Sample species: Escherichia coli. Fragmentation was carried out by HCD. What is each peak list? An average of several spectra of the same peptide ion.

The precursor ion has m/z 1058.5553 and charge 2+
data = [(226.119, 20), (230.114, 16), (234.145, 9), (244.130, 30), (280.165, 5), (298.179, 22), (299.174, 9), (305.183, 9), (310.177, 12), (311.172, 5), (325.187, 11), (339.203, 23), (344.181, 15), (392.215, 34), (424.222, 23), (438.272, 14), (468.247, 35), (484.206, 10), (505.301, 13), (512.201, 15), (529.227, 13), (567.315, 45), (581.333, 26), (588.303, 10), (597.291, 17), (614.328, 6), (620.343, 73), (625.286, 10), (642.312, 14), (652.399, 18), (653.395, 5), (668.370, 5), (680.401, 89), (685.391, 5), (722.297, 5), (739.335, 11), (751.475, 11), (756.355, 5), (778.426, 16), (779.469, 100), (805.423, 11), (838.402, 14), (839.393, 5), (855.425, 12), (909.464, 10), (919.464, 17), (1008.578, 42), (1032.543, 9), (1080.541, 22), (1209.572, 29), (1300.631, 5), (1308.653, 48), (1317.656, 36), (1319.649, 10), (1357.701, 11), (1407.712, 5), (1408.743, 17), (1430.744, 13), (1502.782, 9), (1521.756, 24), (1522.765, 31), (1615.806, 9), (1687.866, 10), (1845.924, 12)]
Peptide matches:
* LTTIAN[Deamidated]ALGNNINGQPVNYK, probability 85%
PTMs: deamidation on N6
Share of listed intensity explained: 19%
Bond coverage: 9 of 19
Source protein: Metalloprotease LoiP (loiP, P25894)
Location: 73-92
Peaks accounted for:
310.177  y2
424.222  y3
620.343  y5
805.423  y7
919.464  y8
1032.543  y9
1317.656  y12
1430.744  y13
1687.866  y16
1300.631  y12-17
298.179  b3-18
668.370  b7-18